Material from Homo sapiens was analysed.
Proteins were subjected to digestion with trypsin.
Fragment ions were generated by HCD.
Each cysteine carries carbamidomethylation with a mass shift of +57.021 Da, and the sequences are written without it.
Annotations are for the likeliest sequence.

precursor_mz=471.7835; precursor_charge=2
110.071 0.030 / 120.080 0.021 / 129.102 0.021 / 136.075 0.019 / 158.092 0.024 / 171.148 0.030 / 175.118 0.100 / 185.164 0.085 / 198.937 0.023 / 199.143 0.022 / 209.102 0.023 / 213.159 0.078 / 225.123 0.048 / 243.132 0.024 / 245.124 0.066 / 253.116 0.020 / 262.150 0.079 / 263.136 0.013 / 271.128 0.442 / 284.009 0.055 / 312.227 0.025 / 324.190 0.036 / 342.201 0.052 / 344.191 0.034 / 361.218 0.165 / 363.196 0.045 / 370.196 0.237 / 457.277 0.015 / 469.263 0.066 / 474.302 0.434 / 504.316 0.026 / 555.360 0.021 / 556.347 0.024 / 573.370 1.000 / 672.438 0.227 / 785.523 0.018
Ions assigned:
- 175.118: y1 +R
- 262.150: y2 +S
- 361.218: y3 +V
- 474.302: y4 +L
- 573.370: y5 +V
- 672.438: y6 +V
- 785.523: y7 +L
- 271.128: b2 +[Acetyl]-DL
- 370.196: b3 +V
- 469.263: b4 +V
- 158.092: y1-NH3
- 245.124: y2-NH3
- 344.191: y3-NH3
- 457.277: y4-NH3
- 555.360: y5-H2O
- 556.347: y5-NH3
- 253.116: b2-H2O
- 243.132: a2
- 342.201: a3
- 171.148: int(VV-CO)
- 185.164: int(LV-CO)
- 199.143: int(VV)
- 213.159: int(LV)
- 312.227: int(LVV)
Proposed sequence: [Acetyl]-DLVVLVSR
P(correct): 99%
Modifications: acetylation on the N-terminus
Elemental formula: C42H75N11O13
Calculated monoisotopic mass: 941.5546 Da
Explained intensity: 90%
From protein: Acetyl-coenzyme A thioesterase (ACOT12, Q8WYK0)
Order not shown by the fragments: none